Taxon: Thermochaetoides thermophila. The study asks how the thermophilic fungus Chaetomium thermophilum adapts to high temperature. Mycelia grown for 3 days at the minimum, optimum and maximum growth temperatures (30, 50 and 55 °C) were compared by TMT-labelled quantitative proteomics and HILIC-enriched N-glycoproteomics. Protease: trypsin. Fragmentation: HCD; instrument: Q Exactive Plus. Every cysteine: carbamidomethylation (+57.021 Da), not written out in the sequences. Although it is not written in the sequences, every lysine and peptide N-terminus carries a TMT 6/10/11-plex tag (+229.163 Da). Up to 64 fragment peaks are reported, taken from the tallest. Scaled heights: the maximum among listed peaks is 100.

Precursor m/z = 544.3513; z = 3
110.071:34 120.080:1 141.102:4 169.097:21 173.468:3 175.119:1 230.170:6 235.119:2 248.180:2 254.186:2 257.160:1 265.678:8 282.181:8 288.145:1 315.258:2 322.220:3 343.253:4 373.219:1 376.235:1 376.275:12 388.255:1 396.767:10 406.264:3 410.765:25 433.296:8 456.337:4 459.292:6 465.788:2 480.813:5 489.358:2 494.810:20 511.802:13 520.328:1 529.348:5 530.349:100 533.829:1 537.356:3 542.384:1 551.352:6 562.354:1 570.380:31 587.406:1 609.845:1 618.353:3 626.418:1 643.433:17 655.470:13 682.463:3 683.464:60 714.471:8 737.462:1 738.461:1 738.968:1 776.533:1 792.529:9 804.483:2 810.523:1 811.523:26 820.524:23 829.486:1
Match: IINLHPALPGK
Assignment confidence: 99%
PTMs: only the fixed ones; Theoretical neutral mass: 1630.0336 Da; Protein: Phosphoribosylglycinamide formyltransferase (CTHT_0069060, G0SH82); Protein's organism: Chaetomium thermophilum; Order not shown by the fragments: none
Annotated peaks: 376.275 is y1 | 433.296 is y2 | 530.349 is y3 | 265.678 is y3++ | 643.433 is y4 | 322.220 is y4++ | 714.471 is y5 | 811.523 is y6 | 406.264 is y6++ | 343.253 is b1 | 456.337 is b2 | 570.380 is b3 | 683.464 is b4 | 820.524 is b5 | 410.765 is b5++ | 459.292 is b6++ | 494.810 is b7++ | 551.352 is b8++ | 315.258 is a1 | 542.384 is a3 | 655.470 is a4 | 792.529 is a5 | 141.102 is internal PA-CO | 169.097 is internal PA | 235.119 is internal HP | 282.181 is internal PAL | 110.071 is imm. H | 230.170 is whole tag